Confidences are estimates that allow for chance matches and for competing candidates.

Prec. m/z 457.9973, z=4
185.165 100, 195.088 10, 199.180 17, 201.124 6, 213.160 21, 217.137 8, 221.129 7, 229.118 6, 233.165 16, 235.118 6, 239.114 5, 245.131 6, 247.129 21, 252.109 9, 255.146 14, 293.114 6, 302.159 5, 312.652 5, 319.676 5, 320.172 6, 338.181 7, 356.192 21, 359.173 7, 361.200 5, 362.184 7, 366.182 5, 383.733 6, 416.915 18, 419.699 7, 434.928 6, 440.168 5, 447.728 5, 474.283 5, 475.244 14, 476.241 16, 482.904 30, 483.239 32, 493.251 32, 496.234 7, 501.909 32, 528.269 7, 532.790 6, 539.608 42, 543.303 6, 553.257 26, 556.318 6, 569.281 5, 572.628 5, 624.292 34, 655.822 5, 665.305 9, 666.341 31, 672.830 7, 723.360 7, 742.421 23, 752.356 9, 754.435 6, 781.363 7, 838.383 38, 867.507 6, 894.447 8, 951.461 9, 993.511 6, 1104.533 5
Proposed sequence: LVIGHNMLLDVMHTVH (confident, 99%)
Formula: C81H133N23O21S2
Backbone bonds with an ion: 12 of 15
Organism: Homo sapiens
Precursor neutral mass: 1827.960 Da
Stretches of unproven order: H5-M7, V15-H16
Marked peaks:
- 255.146: y2
- 356.192: y3
- 493.251: y4
- 247.129: y4++
- 624.292: y5
- 312.652: y5++
- 723.360: y6
- 362.184: y6++
- 838.383: y7
- 419.699: y7++
- 951.461: y8
- 476.241: y8++
- 532.790: y9++
- 482.904: y12+++
- 752.356: y13++
- 501.909: y13+++
- 539.608: y14+++
- 572.628: y15+++
- 213.160: b2
- 338.181: y3-H2O
- 475.244: y4-H2O
- 185.165: a2
- 195.088: GH internal
- 201.124: TV internal
- 217.137: ML-CO internal
- 229.118: LD internal
- 239.114: HT internal
- 245.131: ML internal
- 252.109: HN internal
- 359.173: NML internal
- 440.168: GHNM internal
- 496.234: HNML internal
- 483.239: y12+++ iso1

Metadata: The sample material stems from Homo sapiens. Conditions of this sample: run type: fraction series; material: cell lysate tryptic digest; method: 2D SCX-RP UHPLC-MS/MS, long gradients; fraction: SCX 500 mM salt step. The technique used to fragment the peptides was HCD.